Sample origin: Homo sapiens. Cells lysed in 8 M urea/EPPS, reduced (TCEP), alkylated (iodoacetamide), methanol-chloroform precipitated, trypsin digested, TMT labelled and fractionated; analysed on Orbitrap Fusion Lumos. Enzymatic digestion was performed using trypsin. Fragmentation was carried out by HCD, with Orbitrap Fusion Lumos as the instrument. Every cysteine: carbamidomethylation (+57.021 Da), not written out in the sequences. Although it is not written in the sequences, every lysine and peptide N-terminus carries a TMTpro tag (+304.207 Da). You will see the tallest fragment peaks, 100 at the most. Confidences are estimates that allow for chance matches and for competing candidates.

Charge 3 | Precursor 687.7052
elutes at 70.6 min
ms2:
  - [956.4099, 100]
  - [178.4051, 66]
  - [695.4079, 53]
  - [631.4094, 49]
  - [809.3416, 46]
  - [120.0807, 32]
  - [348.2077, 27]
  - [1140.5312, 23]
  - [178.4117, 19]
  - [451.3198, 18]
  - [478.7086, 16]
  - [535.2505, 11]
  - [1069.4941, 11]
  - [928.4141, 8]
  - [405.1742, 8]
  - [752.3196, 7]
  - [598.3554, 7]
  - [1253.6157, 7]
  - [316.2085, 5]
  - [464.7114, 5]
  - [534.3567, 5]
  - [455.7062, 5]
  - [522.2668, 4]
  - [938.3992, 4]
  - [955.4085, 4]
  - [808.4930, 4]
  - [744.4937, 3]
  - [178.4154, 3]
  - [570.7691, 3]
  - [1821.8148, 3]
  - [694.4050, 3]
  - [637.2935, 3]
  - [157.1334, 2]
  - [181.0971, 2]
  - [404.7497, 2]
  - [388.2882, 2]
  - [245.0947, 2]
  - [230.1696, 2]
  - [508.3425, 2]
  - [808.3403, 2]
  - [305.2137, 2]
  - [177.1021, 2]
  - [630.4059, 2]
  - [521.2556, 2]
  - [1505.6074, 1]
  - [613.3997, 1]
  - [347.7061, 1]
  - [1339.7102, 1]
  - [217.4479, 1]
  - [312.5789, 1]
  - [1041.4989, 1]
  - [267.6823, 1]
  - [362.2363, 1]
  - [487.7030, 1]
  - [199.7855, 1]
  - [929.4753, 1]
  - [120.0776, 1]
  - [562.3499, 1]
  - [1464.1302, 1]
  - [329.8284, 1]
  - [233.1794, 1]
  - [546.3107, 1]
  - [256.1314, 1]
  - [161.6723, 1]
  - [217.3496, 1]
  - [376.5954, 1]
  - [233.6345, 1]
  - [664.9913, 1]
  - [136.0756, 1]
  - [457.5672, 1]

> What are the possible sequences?
GCDDGFIALLPM[+15.9949]K
How sure: 99%

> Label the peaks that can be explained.
120.0807 immonium F | 245.0947 int(PM[+15.9949]) | 305.2137 cleaved tag | 316.2085 y3-64^2 | 348.2077 y3^2 | 362.2363 b1 | 404.7497 y4^2 | 451.3198 y1 | 522.2668 b2 | 534.3567 y2-64 | 598.3554 y2 | 631.4094 y3-64 | 637.2935 b3 | 695.4079 y3 | 744.4937 y4-64 | 752.3196 b4 | 808.4930 y4 | 809.3416 b5 | 928.4141 a6 | 938.3992 b6-18 | 956.4099 b6 | 1041.4989 a7 | 1069.4941 b7 | 1140.5312 b8 | 1253.6157 b9